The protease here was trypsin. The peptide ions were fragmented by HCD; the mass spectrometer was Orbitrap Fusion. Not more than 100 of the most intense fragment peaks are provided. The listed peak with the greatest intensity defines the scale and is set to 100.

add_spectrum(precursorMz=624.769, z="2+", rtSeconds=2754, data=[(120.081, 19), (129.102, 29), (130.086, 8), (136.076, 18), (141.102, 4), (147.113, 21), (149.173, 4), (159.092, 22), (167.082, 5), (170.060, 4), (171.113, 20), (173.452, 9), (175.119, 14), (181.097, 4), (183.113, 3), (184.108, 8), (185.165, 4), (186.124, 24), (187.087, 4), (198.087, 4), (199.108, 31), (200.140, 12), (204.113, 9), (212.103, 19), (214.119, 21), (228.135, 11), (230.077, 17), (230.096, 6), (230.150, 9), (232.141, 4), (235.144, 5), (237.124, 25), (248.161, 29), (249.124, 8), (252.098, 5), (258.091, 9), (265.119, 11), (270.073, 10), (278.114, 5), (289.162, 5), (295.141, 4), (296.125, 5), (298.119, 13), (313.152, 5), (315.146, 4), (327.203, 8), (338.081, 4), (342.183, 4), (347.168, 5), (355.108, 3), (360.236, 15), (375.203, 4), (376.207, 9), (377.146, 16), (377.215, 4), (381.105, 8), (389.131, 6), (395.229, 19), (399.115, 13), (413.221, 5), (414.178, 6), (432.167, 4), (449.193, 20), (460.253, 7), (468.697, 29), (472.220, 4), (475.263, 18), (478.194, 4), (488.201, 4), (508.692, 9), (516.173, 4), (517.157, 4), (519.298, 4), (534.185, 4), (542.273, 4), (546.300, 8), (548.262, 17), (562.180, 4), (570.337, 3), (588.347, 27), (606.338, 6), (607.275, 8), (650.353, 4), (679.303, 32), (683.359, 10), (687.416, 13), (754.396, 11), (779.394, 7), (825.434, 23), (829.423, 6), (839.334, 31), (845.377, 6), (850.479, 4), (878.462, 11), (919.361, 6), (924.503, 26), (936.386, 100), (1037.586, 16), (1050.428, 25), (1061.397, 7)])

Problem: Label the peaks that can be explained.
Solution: y1 175.119; y2 289.162; y3 449.193; y4 548.262; y5 679.303; y6 839.334; y7 936.386; y7++ 468.697; y8 1050.428; b2 199.108; b3 313.152; y3-NH3 432.167; y7-NH3 919.361; b2-H2O 181.097; b3-H2O 295.141; b3-NH3 296.125; a2 171.113; internal PC(+57.02)M 389.131; internal PC(+57.02)MV 488.201

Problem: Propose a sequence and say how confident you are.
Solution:
  TPNPC(+57.02)MVC(+57.02)NR [firm]

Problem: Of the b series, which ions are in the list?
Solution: b2 and b3.

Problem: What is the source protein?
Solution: tRNA-specific 2-thiouridylase MnmA 1 (mnmA1, Q8R5X3), residues 102 to 111.

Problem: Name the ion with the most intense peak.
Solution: At m/z 936.386: y7, corresponding to the last 7 residues (PCMVCNR), charge 1+.